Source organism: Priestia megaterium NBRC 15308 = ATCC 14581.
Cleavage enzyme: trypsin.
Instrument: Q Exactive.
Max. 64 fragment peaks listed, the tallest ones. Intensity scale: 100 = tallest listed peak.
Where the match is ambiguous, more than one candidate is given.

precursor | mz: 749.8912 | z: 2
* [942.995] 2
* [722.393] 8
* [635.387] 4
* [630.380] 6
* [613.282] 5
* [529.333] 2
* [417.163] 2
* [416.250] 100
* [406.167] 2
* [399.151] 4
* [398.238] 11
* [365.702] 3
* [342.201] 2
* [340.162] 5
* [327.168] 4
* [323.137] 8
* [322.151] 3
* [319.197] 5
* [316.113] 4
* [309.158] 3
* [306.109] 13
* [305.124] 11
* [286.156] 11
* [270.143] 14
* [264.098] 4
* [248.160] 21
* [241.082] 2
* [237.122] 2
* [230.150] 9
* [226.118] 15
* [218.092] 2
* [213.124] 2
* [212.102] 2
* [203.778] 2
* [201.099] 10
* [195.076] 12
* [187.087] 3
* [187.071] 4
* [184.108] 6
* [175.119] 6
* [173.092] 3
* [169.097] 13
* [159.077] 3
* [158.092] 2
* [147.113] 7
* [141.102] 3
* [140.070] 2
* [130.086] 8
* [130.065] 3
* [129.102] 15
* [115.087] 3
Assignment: NPQTGEEITIPATK, 0.99
Explained intensity: 73% | Cleavages seen: 8 of 13 | Taxon: Priestia megaterium | Order not shown by the fragments: N1-P2, T4-I8
Peak assignments: 129.102 is y(1)-H2O | 130.086 is y(1)-NH3 | 141.102 is internal-PA-CO | 147.113 is y(1) | 159.077 is internal-TG | 169.097 is internal-PA | 173.092 is internal-AT | 184.108 is a(2) | 187.071 is internal-GE | 195.076 is b(2)-NH3 | 212.102 is b(2) | 226.118 is internal-PQ | 230.150 is y(2)-H2O | 248.160 is y(2) | 270.143 is internal-PAT | 309.158 is internal-PQT-H2O | 316.113 is internal-GEE | 319.197 is y(3) | 322.151 is b(3)-H2O | 323.137 is b(3)-NH3 | 327.168 is internal-PQT | 340.162 is b(3) | 398.238 is y(4)-H2O | 416.250 is y(4) | 417.163 is internal-TGEE | 529.333 is y(5) | 630.380 is y(6)